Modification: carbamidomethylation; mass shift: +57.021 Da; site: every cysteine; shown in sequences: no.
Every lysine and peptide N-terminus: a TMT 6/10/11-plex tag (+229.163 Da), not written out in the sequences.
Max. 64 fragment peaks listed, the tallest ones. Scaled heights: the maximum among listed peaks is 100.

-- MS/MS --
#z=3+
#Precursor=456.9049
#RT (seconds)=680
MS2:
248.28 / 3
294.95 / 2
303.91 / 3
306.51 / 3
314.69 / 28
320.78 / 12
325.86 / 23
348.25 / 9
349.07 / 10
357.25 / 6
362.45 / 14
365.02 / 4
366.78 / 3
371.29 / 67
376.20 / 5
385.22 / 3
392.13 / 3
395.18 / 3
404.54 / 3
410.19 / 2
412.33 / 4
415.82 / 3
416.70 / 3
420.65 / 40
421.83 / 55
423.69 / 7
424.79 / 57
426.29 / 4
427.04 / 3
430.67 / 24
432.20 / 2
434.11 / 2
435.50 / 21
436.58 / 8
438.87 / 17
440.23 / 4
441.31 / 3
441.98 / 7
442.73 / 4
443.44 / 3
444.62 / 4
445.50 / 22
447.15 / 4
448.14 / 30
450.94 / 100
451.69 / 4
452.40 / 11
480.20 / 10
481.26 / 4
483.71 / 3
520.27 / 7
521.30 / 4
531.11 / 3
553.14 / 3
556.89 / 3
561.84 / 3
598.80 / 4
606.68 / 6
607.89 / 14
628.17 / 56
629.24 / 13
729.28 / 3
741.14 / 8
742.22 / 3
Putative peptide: LHCTPGNGQR
Assignment confidence: 80%
Observed mass: 1367.693 Da
Assignments:
314.69 y6++
320.78 b3++
371.29 b4++
445.50 y8++
448.14 b6++
450.94 precursor-H2O+++
480.20 b2
481.26 b2 M+1
531.11 y5
628.17 y6
629.24 y6 M+1
729.28 y7

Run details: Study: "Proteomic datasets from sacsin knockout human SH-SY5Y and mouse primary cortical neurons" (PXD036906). The biological source of the sample is Mus musculus. Enzyme used for proteolysis: trypsin. Fragmentation method: CID. Expect fragment mass errors of up to 0.5 m/z.